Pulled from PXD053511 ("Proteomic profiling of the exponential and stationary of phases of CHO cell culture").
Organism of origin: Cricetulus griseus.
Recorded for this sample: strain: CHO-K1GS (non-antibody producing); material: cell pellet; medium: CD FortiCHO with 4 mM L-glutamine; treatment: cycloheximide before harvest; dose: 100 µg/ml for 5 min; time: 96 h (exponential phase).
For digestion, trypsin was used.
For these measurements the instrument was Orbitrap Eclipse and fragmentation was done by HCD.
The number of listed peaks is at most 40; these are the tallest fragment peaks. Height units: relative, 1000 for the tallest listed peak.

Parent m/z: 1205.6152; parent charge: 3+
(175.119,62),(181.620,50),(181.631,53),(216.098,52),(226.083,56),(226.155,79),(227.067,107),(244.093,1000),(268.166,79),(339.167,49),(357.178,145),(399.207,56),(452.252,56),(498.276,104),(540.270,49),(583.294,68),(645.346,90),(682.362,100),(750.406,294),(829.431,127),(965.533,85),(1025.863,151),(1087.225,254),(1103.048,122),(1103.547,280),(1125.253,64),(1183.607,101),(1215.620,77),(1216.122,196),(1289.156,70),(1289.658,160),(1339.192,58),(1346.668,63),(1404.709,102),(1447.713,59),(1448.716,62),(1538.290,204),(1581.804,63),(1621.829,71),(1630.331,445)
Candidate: DQIPSPGLMVFPKPPSALEYTYSMSKPLTYEK
How sure: 90%
PTMs: none
Molecular formula: C167H256N36O49S2
Monoisotopic mass: 3613.8088 Da
Error: +4.1 ppm
Stretches of unproven order: D1-Q2, P4-V10, P12-K13, P14-Y20, S23-M24, S25-K26, P27-L28, T29-K32
Marked peaks:
244.093  b2
750.406  y6
1103.547  y19^2 iso1
1538.290  b28^2
1216.122  y21^2 iso1
1289.658  y22^2 iso1
357.178  b3
1103.048  y19^2
227.067  b2-NH3
498.276  PGLMV internal
1183.607  y10
645.346  PGLMVF internal
965.533  y8
268.166  PGL internal
226.155  PK internal
1215.620  y21^2
1289.156  y22^2
583.294  PSPGLM internal
1346.668  y11
1448.716  y12 iso1
1447.713  y12
226.083  b2-H2O
399.207  PGLM internal
452.252  PSPGL internal
216.098  a2
339.167  b3-H2O
540.270  y4